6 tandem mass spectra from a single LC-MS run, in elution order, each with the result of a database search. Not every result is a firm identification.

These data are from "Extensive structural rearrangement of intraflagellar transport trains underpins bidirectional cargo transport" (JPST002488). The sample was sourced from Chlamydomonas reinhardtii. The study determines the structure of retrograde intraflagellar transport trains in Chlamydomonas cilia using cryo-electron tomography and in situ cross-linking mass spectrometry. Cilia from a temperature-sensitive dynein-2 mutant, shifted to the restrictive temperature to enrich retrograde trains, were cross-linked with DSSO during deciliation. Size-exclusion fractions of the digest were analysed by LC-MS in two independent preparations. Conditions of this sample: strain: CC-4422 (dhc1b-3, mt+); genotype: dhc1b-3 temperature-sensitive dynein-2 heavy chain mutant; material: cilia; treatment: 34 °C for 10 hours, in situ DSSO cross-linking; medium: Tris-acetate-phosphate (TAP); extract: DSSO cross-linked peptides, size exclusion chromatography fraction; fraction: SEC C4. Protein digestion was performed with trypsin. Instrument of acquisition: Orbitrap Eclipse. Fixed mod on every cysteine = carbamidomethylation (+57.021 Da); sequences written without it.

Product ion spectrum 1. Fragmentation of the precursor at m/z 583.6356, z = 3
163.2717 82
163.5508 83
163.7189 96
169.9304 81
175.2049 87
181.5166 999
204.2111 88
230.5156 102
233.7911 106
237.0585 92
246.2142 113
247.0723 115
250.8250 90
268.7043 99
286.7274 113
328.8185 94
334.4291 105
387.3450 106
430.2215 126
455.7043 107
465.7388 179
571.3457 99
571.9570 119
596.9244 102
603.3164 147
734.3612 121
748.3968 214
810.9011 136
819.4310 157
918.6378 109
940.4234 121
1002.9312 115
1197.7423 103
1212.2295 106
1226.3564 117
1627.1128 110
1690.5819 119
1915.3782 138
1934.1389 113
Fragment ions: y7 at 748.3968, y8 +A at 819.4310, y15++ at 810.9011, b5 at 603.3164, b7++ +QQ at 430.2215, b8++ +A at 465.7388
Peptide: KM[Oxidation]VVEQQAAASSAERK
P(correct): 0.90
Next best: none
Chemical formula: C71H125N23O26S; Cleavages seen: 5 of 15

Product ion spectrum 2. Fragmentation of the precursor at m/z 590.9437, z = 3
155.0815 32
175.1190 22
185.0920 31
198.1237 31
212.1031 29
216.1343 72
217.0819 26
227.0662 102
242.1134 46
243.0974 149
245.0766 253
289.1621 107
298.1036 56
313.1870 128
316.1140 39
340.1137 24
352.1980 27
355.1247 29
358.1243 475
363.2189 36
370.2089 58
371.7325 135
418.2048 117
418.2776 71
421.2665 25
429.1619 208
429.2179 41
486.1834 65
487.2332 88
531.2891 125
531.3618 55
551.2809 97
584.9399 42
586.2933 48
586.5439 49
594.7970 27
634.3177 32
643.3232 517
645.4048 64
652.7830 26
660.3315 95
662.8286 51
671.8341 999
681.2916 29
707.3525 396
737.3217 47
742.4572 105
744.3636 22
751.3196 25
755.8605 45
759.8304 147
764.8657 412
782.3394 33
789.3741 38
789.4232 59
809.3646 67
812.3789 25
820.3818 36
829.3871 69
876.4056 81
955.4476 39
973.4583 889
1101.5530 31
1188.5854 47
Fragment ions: y1 +R at 175.1190, y2 +N at 289.1621, y3 +E at 418.2048, y4 +L at 531.2891, y5 +E at 660.3315, y6 +E at 789.3741, y7 +S at 876.4056, y8 +P at 973.4583, y8++ at 487.2332, y9 +K at 1101.5530, y9++ at 551.2809, y10 +S at 1188.5854, y10++ at 594.7970, y11++ +P at 643.3232, y12++ +G at 671.8341, y13++ +A at 707.3525, y14++ +D at 764.8657, y15++ +E at 829.3871, b2 +[Acetyl]-AE at 243.0974, b3 +D at 358.1243, b4 +A at 429.1619, b5 +G at 486.1834, y8-H2O at 955.4476, y11-H2O++ at 634.3177, y12-H2O++ at 662.8286, y14-H2O++ at 755.8605, y15-H2O++ at 820.3818, b3-H2O at 340.1137, p-H2O+++ at 584.9399, internal GP at 155.0815, internal PS at 185.0920, internal SK-H2O at 198.1237, internal SK at 216.1343, internal SE at 217.0819, internal ED-H2O at 227.0662, internal GPS at 242.1134, internal ED at 245.0766, internal EDA-H2O at 298.1036, internal PSK at 313.1870, internal EDA at 316.1140, internal GPSK at 370.2089
Peptide: [Acetyl]-AEDAGPSKPSEELENR
P(correct): 0.99
Next best: none
Chemical formula: C72H115N21O31; Cleavages seen: 15 of 15

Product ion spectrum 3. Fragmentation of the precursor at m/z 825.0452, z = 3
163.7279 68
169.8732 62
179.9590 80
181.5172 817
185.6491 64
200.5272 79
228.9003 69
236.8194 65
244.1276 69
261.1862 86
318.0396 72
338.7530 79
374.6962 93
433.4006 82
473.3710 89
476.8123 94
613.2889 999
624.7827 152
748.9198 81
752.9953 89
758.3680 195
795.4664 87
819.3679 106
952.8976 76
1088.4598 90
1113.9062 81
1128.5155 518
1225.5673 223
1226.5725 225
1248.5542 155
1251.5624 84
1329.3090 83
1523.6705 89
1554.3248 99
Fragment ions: y6 at 758.3680, y10 at 1128.5155, y11 +P at 1225.5673, y11++ at 613.2889, b14 at 1248.5542, b14++ at 624.7827, p-NH3+++ at 819.3679, internal KD at 244.1276, y11 isotope at 1226.5725
Peptide: SANKDASFAGGAGNPPSGEPDIEER
P(correct): 0.60
Next best: none

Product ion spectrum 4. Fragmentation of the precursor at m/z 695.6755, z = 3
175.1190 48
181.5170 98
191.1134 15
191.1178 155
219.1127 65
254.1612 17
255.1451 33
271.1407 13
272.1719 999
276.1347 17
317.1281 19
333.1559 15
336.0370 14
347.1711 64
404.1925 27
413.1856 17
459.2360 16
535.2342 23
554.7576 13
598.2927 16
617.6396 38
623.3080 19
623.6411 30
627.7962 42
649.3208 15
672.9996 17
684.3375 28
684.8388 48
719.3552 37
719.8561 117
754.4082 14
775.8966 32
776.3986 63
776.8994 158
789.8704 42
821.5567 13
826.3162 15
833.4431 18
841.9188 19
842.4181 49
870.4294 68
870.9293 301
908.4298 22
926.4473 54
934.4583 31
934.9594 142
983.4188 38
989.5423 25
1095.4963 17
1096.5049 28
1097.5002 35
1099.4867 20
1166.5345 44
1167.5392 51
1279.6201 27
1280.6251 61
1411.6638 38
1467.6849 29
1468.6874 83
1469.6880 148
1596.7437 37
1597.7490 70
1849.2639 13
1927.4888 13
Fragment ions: y1 +R at 175.1190, y2 +P at 272.1719, y5++ +PGD at 271.1407, y6 +G at 598.2927, y14++ at 775.8966, b2 +AF at 219.1127, b3 +Q at 347.1711, b4 +G at 404.1925, b5 +M at 535.2342, b7 +LA at 719.3552, y2-H2O at 254.1612, y2-NH3 at 255.1451, a2 at 191.1178, internal FQ at 276.1347, internal QGM at 317.1281, internal FQG at 333.1559
Peptide: AFQGMLAIRPNQCGPGDPR
P(correct): 0.99
Next best: none
Chemical formula: C88H141N29O26S2; Cleavages seen: 9 of 18

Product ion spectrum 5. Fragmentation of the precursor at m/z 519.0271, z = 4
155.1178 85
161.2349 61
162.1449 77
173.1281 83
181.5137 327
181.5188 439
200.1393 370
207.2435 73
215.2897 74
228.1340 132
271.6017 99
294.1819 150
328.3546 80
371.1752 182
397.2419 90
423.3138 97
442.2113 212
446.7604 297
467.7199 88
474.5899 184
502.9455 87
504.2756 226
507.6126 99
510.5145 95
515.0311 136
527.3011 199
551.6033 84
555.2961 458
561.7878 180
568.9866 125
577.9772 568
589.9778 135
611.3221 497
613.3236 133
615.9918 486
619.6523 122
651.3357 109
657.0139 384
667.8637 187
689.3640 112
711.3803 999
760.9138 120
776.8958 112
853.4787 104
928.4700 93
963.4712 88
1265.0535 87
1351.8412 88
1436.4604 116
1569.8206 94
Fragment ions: y2 +FK at 294.1819, y5 +DLE at 651.3357, y7++ +IK at 446.7604, y8++ +D at 504.2756, y11++ +IEQ at 689.3640, y14+++ +PEK at 577.9772, y15+++ +N at 615.9918, b2 +NI at 228.1340, a2 at 200.1393
Peptide: NINPEKIEQDIKDLEFK
P(correct): 0.90
Next best: none
Chemical formula: C92H149N23O31; Cleavages seen: 7 of 16

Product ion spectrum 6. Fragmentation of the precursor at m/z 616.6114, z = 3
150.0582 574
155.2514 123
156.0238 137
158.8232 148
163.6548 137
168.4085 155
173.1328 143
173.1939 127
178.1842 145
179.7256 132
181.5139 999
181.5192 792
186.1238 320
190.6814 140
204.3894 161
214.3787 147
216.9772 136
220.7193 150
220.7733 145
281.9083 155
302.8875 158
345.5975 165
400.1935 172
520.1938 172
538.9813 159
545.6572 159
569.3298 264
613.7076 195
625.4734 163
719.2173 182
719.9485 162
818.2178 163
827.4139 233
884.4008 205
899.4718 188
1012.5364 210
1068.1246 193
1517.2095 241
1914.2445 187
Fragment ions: y1 +M at 150.0582, b5 at 569.3298, b7 +EE at 827.4139, a2 at 186.1238
Peptide: NVLELEELAGEEEGGEM
P(correct): 0.60
Next best: none